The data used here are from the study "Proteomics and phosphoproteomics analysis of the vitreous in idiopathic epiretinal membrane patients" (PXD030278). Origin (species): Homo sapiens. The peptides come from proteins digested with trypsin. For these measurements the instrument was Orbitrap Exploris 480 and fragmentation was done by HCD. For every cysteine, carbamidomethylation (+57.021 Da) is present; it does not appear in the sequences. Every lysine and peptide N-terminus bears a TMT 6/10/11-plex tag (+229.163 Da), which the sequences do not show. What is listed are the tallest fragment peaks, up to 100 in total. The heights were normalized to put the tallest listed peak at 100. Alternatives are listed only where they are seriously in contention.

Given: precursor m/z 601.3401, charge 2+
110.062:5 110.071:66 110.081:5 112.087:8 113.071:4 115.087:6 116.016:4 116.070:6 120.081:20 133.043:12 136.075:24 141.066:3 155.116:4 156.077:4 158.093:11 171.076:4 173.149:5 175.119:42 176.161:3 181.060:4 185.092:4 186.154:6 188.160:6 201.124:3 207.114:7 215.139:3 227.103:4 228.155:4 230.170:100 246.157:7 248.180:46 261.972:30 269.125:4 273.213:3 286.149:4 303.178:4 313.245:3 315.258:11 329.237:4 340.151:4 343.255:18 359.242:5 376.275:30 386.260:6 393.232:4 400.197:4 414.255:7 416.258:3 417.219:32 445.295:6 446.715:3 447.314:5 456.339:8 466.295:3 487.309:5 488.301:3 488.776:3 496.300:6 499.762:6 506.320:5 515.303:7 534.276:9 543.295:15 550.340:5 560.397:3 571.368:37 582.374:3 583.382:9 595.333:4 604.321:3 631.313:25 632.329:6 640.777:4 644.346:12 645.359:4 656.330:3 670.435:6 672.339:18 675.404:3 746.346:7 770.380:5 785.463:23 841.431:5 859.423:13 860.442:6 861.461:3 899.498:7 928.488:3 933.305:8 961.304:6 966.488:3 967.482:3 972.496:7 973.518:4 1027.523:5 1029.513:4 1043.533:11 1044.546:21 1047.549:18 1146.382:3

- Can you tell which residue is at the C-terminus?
  Arginine, written R.

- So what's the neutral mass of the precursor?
  1200.666 Da [(m/z − 1.00728) × 2].

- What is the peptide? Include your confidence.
  LLDVN[+0.9840]NQR (prob. 99%)

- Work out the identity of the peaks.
  y1 +R (175.119), y2 +Q (303.178), y3 +N (417.219), y5 +VN[+0.9840] (631.313), y6 +D (746.346), y7 +L (859.423), b1 +L (343.255), b2 +L (456.339), b3 +D (571.368), b4 +V (670.435), b5 +N[+0.9840] (785.463), b6 +N (899.498), y1-17 (158.093), y2-17 (286.149), y3-17 (400.197), y7-18 (841.431), a1 (315.258), R-17 immonium (112.087), intact tag (230.170)

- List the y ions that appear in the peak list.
  y1, y2, y3, y5, y6 and y7.

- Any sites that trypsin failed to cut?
  The peptide contains none.

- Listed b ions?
  b1, b2, b3, b4, b5 and b6.